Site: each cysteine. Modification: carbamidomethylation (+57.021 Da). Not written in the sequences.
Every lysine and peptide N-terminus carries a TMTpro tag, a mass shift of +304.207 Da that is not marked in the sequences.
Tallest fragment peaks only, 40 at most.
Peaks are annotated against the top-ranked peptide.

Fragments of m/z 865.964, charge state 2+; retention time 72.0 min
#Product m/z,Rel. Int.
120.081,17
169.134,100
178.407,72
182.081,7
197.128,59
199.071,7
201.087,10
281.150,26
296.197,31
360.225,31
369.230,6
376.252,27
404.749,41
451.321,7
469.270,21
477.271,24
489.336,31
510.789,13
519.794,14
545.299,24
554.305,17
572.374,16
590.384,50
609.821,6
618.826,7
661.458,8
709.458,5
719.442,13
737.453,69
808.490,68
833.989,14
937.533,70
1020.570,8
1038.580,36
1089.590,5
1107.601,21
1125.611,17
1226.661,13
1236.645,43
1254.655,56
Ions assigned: 182.081 is y1, 281.150 is y2, 477.271 is y4, 376.252 is b1, 489.336 is b2, 590.384 is b3, 737.453 is b4, 808.490 is b5, 937.533 is b6, 1038.580 is b7, 1125.611 is b8, 1254.655 is b9, 572.374 is b3-H2O, 719.442 is b4-H2O, 1020.570 is b7-H2O, 1107.601 is b8-H2O, 1236.645 is b9-H2O, 709.458 is a4, 1226.661 is a9, 169.134 is internal PV-CO, 197.128 is internal PV, 201.087 is internal AE, 296.197 is internal PVV, 120.081 is imm(F)
Best match: ALTFAETSEPVVY
Conf.: 0.99
Close rivals: none found
Modified residues: only the fixed ones
Molecular formula: C74[13C]7H124N14[15N]2O25
Calculated mass: 1729.9099 Da
Bonds covered: 11 of 12
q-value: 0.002
From protein: Putative ATP-dependent RNA helicase DHX57 (DHX57, Q6P158)

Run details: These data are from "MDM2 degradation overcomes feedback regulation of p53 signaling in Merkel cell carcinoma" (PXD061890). Sample species: Homo sapiens. Peptides were produced with trypsin as the protease. Mass spectrometer Orbitrap Fusion Lumos, fragmentation HCD.